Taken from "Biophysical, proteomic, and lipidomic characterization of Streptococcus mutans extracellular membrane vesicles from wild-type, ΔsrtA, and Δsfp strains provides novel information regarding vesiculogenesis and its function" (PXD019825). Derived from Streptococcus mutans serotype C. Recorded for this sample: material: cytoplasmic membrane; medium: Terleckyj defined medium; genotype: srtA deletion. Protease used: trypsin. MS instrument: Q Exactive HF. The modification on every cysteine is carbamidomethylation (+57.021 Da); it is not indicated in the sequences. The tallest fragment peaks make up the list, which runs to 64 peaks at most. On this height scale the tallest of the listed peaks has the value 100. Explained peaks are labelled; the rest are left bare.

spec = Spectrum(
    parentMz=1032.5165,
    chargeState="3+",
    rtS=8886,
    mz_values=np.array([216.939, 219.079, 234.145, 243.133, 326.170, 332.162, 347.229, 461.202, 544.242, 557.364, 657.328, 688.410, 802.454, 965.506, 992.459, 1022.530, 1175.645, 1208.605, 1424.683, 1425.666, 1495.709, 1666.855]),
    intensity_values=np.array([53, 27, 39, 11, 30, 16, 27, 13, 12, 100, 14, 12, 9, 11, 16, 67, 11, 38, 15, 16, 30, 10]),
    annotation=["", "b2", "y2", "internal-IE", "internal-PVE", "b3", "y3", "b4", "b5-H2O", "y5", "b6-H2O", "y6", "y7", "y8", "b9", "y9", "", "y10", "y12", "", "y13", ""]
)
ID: SMIETLTDTPVELGIASEWGYNMPLLSK, 99%
Precursor error: +1.1 ppm
Explained intensity: 84%
Precursor neutral mass: 3094.528 Da